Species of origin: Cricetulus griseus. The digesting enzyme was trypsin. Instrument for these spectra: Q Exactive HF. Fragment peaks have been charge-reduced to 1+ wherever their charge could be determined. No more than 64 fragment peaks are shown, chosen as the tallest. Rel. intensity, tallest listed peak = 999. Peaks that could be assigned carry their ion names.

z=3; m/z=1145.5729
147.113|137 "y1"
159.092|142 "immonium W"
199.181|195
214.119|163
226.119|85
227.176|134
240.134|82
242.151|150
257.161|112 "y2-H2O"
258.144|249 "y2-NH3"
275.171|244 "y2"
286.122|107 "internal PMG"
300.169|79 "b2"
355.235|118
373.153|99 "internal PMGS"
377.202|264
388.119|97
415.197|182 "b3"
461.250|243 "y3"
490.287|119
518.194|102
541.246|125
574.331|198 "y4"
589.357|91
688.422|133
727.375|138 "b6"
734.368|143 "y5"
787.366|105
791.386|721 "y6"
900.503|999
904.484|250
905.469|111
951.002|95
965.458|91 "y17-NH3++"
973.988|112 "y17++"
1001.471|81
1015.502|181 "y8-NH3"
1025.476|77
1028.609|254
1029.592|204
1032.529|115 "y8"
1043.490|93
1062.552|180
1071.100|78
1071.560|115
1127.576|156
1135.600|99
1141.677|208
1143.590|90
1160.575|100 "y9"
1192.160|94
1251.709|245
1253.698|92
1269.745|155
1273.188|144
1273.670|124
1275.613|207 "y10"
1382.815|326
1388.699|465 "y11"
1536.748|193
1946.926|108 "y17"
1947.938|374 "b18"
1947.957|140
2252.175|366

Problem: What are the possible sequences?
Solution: IWDVNVNSVVNTFPMGSSVLDQQLGC[Carbamidomethyl]LWQK
Confidence: high, 99%
Lower-ranked matches: none

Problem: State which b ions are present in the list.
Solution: b2, b3, b6 and b18.

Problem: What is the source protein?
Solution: Solute carrier family 2, facilitated glucose transporter member 9-like protein (H671_1g3114, A0A061IHI2), residues 251 to 280; the same sequence is also encoded elsewhere (other genes: 3).